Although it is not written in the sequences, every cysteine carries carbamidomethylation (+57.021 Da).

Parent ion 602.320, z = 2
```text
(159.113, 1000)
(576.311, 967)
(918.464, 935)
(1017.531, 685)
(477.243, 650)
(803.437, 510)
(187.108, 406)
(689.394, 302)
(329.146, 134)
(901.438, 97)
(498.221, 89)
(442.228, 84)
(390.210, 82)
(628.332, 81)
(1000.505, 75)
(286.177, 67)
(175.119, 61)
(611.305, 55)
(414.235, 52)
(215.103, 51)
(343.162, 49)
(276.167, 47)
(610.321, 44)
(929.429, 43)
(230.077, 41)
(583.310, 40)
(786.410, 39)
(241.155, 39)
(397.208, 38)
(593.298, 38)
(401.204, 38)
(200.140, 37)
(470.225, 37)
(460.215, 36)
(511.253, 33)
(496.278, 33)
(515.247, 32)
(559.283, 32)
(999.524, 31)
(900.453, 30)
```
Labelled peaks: 175.119 is y1 +R, 276.167 is y2 +T, 390.210 is y3 +N, 477.243 is y4 +S, 576.311 is y5 +V, 689.394 is y6 +L, 803.437 is y7 +N, 918.464 is y8 +D, 1017.531 is y9 +V, 187.108 is b2 +SV, 286.177 is b3 +V, 401.204 is b4 +D, 515.247 is b5 +N, 628.332 is b6 +L, 460.215 is y4-NH3, 559.283 is y5-NH3, 786.410 is y7-NH3, 900.453 is y8-H2O, 901.438 is y8-NH3, 999.524 is y9-H2O, 1000.505 is y9-NH3, 498.221 is b5-NH3, 610.321 is b6-H2O, 611.305 is b6-NH3, 159.113 is a2, 215.103 is internal VD, 230.077 is internal DN, 329.146 is internal VDN, 343.162 is internal DNL, 414.235 is internal NLVS, 442.228 is internal VDNL
Assignment: SVVDNLVSNTR [99%]
Mods: none
Theoretical neutral mass: 1202.6255 Da
Share of listed intensity explained: 95%
Bonds covered: 9 of 10
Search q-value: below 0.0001
Protein's organism: Pisum sativum
Precursor neutral mass: 1202.625 Da

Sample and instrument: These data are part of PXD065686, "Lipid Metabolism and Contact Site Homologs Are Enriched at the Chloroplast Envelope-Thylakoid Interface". The origin of the sample is Lathyrus oleraceus. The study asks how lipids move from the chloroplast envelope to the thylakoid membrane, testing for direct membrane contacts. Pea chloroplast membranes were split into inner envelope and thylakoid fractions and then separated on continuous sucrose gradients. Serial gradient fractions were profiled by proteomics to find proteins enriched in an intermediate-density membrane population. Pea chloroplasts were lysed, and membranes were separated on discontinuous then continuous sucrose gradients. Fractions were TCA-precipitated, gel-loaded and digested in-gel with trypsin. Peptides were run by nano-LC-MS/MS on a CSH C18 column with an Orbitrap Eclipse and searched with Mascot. The peptides come from proteins digested with trypsin. The instrument in this experiment was Orbitrap Eclipse.